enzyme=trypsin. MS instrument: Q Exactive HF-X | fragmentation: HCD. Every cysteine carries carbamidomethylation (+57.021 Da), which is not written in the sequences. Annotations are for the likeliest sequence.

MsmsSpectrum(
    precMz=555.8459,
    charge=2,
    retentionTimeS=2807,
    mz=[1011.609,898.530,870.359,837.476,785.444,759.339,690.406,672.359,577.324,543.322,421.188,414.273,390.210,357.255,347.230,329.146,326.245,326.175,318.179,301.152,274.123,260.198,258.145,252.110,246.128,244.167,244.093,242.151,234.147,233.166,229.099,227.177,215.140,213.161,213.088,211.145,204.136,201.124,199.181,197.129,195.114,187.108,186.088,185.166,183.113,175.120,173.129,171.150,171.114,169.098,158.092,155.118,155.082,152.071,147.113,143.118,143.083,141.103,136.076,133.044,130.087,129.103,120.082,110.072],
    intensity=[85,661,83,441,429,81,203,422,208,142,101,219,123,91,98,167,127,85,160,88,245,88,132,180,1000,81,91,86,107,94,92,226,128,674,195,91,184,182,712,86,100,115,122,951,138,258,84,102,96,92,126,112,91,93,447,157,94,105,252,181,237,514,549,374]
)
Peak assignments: y1-H2O+ (129.10); y1-NH3+ (130.09); y1+ (147.11); a2+ (185.17); b2+ (213.16); y2+ (260.20); b3+ (326.25); y3+ (357.26); y4+ (414.27); y5+ (543.32); y6+ (672.36); y7+ (785.44); y8+ (898.53); y9+ (1011.61)
Top candidate: VLLIEEGPLK, 0.99
PTMs: none
Molecular formula: C52H91N11O15
Theoretical neutral mass: 1109.6696 Da
Share of listed intensity explained: 36%
Cleavages seen: 9 of 9
Measured neutral mass: 1109.677 Da